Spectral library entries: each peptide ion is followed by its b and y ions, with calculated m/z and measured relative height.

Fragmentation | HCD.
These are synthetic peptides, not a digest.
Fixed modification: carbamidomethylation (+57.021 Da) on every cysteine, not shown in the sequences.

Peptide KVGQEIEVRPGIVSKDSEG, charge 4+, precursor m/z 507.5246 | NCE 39
542.293 -> 100 "b5"
597.336 -> 58 "b11²⁺"
686.857 -> 44 "y13²⁺"
413.251 -> 27 "b4"
653.878 -> 22 "b12²⁺"
228.171 -> 21 "b2"
535.236 -> 20 "y5"
721.336 -> 13 "y7"
520.298 -> 12 "b9²⁺"
655.377 -> 9 "b6"
285.192 -> 8 "b3"
784.420 -> 8 "b7"
743.399 -> 8 "y14²⁺"
988.495 -> 7 "y10"
292.114 -> 6 "y3"
498.288 -> 5 "b14³⁺"
572.801 -> 4 "y11²⁺"
205.082 -> 4 "y2"
746.928 -> 4 "b14²⁺"
494.751 -> 4 "y10²⁺"
436.254 -> 3 "b12³⁺"

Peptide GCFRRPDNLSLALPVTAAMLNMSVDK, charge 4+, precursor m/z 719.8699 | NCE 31
750.891 -> 100 "b13²⁺"
694.349 -> 37 "b12²⁺"
806.408 -> 17 "y7"
693.324 -> 17 "y6"
848.951 -> 16 "b15²⁺"
937.448 -> 14 "y8"
1008.485 -> 14 "y9"
970.512 -> 11 "b18²⁺"
899.475 -> 7 "b16²⁺"
1100.571 -> 7 "y21²⁺"
533.280 -> 7 "b14³⁺"
1180.570 -> 7 "y11"
147.113 -> 6 "y1"
448.240 -> 6 "y4"
1079.522 -> 6 "y10"
599.986 -> 6 "b16³⁺"
934.994 -> 5 "b17²⁺"
658.830 -> 5 "b11²⁺"
799.417 -> 5 "b14²⁺"
579.281 -> 5 "y5"
262.140 -> 4 "y2"
994.531 -> 4 "y19²⁺"
261.118 -> 4 "b4²⁺"
361.208 -> 3 "y3"
1036.032 -> 3 "b19²⁺"
463.235 -> 3 "b12³⁺"
688.849 -> 2 "y13²⁺"
445.208 -> 2 "b7²⁺"
837.452 -> 2 "y16²⁺"
677.330 -> 2 "b5"
810.413 -> 2 "b22³⁺"
602.288 -> 2 "b10²⁺"
647.344 -> 1 "b18³⁺"
469.228 -> 1 "y8²⁺"

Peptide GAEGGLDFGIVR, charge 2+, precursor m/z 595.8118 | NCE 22
706.388 -> 100 "y6"
933.515 -> 96 "y9"
531.783 -> 93 "y10²⁺"
129.066 -> 74 "b2"
444.293 -> 62 "y4"
591.361 -> 58 "y5"
274.187 -> 53 "y2"
258.108 -> 48 "b3"
876.494 -> 43 "y8"
485.235 -> 38 "b6"
819.472 -> 29 "y7"
175.119 -> 28 "y1"
315.130 -> 26 "b4"
372.151 -> 22 "b5"
600.262 -> 18 "b7"
1062.558 -> 12 "y10"
387.271 -> 11 "y3"
567.301 -> 11 "y11²⁺"
747.331 -> 11 "b8"
917.436 -> 8 "b10"
1016.505 -> 5 "b11"
804.352 -> 3 "b9"
438.751 -> 2 "y8²⁺"
410.240 -> 1 "y7²⁺"
353.698 -> 1 "y6²⁺"

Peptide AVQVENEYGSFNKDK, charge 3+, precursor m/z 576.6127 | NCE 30
715.333 -> 100 "y12²⁺"
779.363 -> 73 "y13²⁺"
795.400 -> 63 "y7"
171.113 -> 60 "b2"
770.368 -> 58 "b7"
665.799 -> 52 "y11²⁺"
601.278 -> 37 "y10²⁺"
958.463 -> 32 "y8"
299.171 -> 28 "b3"
147.113 -> 27 "y1"
479.735 -> 17 "y8²⁺"
828.897 -> 15 "y14²⁺"
1330.591 -> 15 "y11"
262.140 -> 15 "y2"
651.346 -> 14 "y5"
504.278 -> 13 "y4"
738.378 -> 10 "y6"
1201.548 -> 9 "y10"
390.235 -> 8 "y3"
1087.505 -> 7 "y9"
369.693 -> 7 "y6²⁺"
544.256 -> 6 "y9²⁺"

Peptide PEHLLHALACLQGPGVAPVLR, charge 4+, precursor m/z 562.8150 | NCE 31
484.324 -> 100 "y4"
571.792 -> 77 "b10²⁺"
555.361 -> 71 "y5"
404.756 -> 53 "y8²⁺"
711.451 -> 41 "y7"
865.525 -> 40 "y9"
720.874 -> 33 "b13²⁺"
808.504 -> 30 "y8"
692.364 -> 26 "b12²⁺"
491.777 -> 24 "b9²⁺"
798.426 -> 22 "b7"
628.334 -> 21 "b11²⁺"
242.666 -> 21 "y4²⁺"
621.330 -> 21 "b18³⁺"
654.430 -> 17 "y6"
456.259 -> 13 "b8²⁺"
797.912 -> 12 "b15²⁺"
480.919 -> 12 "b13³⁺"
175.119 -> 12 "y1"
982.547 -> 10 "b9"
911.510 -> 9 "b8"
227.103 -> 9 "b2"
399.716 -> 8 "b7²⁺"
727.389 -> 8 "b6"
278.184 -> 7 "y5²⁺"
1142.578 -> 6 "b10"
477.246 -> 6 "b4"
433.266 -> 6 "y9²⁺"
590.330 -> 6 "b5"
381.531 -> 5 "b10³⁺"
591.338 -> 4 "y17³⁺"
288.203 -> 4 "y2"
364.198 -> 4 "b6²⁺"
1255.662 -> 4 "b11"
847.446 -> 3 "b16²⁺"
387.271 -> 3 "y3"
669.372 -> 3 "y13²⁺"
419.225 -> 3 "b11³⁺"
243.134 -> 3 "b6³⁺"

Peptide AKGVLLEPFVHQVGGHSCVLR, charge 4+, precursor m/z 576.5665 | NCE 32
796.909 -> 100 "y14²⁺"
531.609 -> 64 "y14³⁺"
625.315 -> 47 "y11²⁺"
200.139 -> 32 "b2"
634.334 -> 23 "y5"
885.436 -> 21 "y8"
917.973 -> 19 "y16²⁺"
861.431 -> 17 "y15²⁺"
674.849 -> 17 "y12²⁺"
984.504 -> 14 "y9"
417.212 -> 14 "y11³⁺"
356.224 -> 12 "b7²⁺"
356.229 -> 12 "b4"
492.756 -> 12 "y9²⁺"
547.302 -> 12 "y4"
175.119 -> 12 "y1"
1112.563 -> 9 "y10"
748.383 -> 9 "y13²⁺"
974.515 -> 9 "y17²⁺"
556.785 -> 8 "y10²⁺"
711.440 -> 8 "b7"
469.313 -> 8 "b5"
650.012 -> 7 "y17³⁺"
582.397 -> 7 "b6"
443.222 -> 7 "y8²⁺"
387.271 -> 5 "y3"
1249.622 -> 5 "y11"
257.161 -> 5 "b3"
612.318 -> 5 "y16³⁺"
450.235 -> 5 "y12³⁺"
386.200 -> 4 "y6²⁺"
828.414 -> 4 "y7"
288.203 -> 4 "y2"
499.258 -> 3 "y13³⁺"
574.623 -> 3 "y15³⁺"
771.393 -> 3 "y6"
955.561 -> 3 "b9"
1054.630 -> 3 "b10"
702.042 -> 3 "y19³⁺"
317.671 -> 2 "y5²⁺"
596.348 -> 2 "b11²⁺"
414.711 -> 2 "y7²⁺"
1348.690 -> 2 "y12"
766.933 -> 1 "b15²⁺"
404.750 -> 1 "b8²⁺"
586.321 -> 1 "b17³⁺"